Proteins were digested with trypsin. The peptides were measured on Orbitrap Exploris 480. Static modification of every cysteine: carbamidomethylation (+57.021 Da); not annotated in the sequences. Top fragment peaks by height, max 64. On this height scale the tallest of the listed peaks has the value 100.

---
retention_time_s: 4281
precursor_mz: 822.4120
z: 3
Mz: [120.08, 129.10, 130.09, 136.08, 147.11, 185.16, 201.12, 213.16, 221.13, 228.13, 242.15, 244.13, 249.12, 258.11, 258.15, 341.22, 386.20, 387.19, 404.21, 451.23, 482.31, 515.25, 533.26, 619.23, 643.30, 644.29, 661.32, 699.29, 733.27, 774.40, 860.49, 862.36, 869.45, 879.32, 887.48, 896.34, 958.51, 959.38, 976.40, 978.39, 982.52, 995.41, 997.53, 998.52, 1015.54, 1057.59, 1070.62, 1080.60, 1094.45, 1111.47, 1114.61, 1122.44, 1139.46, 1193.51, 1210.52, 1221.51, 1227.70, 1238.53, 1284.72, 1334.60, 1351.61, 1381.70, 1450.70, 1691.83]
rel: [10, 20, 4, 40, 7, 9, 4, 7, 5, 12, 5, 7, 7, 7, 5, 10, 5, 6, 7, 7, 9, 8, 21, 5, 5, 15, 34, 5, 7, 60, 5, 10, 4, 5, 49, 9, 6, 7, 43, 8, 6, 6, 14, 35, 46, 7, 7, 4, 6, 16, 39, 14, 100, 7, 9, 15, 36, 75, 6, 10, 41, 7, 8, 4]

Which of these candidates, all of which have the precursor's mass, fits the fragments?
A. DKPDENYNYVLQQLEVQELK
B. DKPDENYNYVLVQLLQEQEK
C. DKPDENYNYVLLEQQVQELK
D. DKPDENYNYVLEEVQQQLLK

It is B, DKPDENYNYVLVQLLQEQEK. b and y ion matches: 10 for A, 17 for B, 10 for C and 10 for D.

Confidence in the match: 0.99
Ion assignments: 147.11: y1, 404.21: y3, 533.26: y4, 661.32: y5, 774.40: y6, 887.48: y7, 1015.54: y8, 1114.61: y9, 1227.70: y10, 244.13: b2, 699.29: b6, 862.36: b7, 976.40: b8, 1139.46: b9, 1238.53: b10, 1351.61: b11, 1691.83: b14, 129.10: y1-18, 130.09: y1-17, 258.15: y2-18, 386.20: y3-18, 387.19: y3-17, 515.25: y4-18, 643.30: y5-18, 644.29: y5-17, 997.53: y8-18, 998.52: y8-17, 959.38: b8-17, 1122.44: b9-17, 1221.51: b10-17, 1334.60: b11-17, 1111.47: a9, 185.16: int. VL-28, 213.16: int. VL, 228.13: int. VQ, 242.15: int. QL, 258.11: int. QE, 341.22: int. LVQ, 619.23: int. PDENY, 733.27: int. PDENYN, 136.08: imm(Y)